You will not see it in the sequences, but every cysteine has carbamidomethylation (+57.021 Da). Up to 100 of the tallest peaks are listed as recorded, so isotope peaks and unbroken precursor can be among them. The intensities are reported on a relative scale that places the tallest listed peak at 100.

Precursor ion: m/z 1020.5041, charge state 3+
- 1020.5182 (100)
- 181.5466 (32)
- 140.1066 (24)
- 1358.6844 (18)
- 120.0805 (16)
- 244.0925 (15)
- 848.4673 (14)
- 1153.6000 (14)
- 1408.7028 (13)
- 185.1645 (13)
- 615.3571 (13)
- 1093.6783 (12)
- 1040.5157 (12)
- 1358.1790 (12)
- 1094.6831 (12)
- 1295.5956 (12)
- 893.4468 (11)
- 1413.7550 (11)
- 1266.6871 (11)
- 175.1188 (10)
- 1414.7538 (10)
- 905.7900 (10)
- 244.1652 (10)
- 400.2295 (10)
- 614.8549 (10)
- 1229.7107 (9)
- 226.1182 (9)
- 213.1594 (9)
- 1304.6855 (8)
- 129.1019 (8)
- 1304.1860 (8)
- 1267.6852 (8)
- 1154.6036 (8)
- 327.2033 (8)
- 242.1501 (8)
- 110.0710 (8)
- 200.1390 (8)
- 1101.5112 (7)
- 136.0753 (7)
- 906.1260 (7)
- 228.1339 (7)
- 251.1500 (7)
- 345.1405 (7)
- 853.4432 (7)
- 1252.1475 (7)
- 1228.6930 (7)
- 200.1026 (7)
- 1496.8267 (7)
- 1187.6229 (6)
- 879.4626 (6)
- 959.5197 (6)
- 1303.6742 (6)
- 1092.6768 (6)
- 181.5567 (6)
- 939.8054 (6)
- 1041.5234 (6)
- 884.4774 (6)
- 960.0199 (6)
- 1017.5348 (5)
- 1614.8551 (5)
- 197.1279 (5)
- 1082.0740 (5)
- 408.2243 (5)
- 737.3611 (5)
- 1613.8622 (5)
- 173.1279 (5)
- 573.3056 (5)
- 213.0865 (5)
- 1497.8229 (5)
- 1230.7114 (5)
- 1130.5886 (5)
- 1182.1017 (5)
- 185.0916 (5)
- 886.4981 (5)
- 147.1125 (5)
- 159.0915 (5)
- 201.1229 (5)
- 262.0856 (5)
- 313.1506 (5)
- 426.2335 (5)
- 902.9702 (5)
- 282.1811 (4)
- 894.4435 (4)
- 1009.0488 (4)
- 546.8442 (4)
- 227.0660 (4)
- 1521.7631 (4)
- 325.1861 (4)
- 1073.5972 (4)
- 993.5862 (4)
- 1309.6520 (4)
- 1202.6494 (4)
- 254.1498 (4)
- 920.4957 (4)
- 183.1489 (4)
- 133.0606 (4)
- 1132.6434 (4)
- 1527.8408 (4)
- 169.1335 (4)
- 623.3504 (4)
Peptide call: DQTPDENDQVIVK(prop)IIGHFYASQMAQR
ID confidence: fairly high, 85%
Other possibilities: none of these - very low, 15%
Mass error: +2.8 ppm | Share of listed intensity explained: 22% | Cleavages seen: 14 of 25 | Organism: Homo sapiens | Observed mass: 3058.490 Da | Residues whose order the peaks leave open: D1-Q2, D8-Q9, G16-H17, F18-Q25
Interpreted peaks: {"110.0710": "imm. H", "120.0805": "imm. F", "136.0753": "imm. Y", "175.1188": "y_1", "227.0660": "b_2-NH3", "244.0925": "b_2", "345.1405": "b_3", "853.4432": "y_14^2", "902.9702": "y_15^2", "905.7900": "y_23^3", "906.1260": "y_23^3 isotope", "959.5197": "y_16^2", "960.0199": "y_16^2 isotope", "1009.0488": "y_17^2", "1101.5112": "y_9", "1130.5886": "y_19^2", "1187.6229": "y_20^2", "1252.1475": "y_21^2", "1295.5956": "y_11", "1309.6520": "y_22^2", "1358.1790": "y_23^2", "1358.6844": "y_23^2 isotope", "1521.7631": "y_13"}

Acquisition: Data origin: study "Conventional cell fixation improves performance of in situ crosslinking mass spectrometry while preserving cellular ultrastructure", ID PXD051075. Species in the dataset: Escherichia coli and Homo sapiens. Sample conditions: strain: A549; material: cells; treatment: 4% formaldehyde fixation; dose: 1 mM labeling reagent; time: 30 min labeling; medium: Ham's F-12K with 10% FBS. Digestion was done with trypsin. For these measurements the instrument was Orbitrap Eclipse and fragmentation was done by HCD.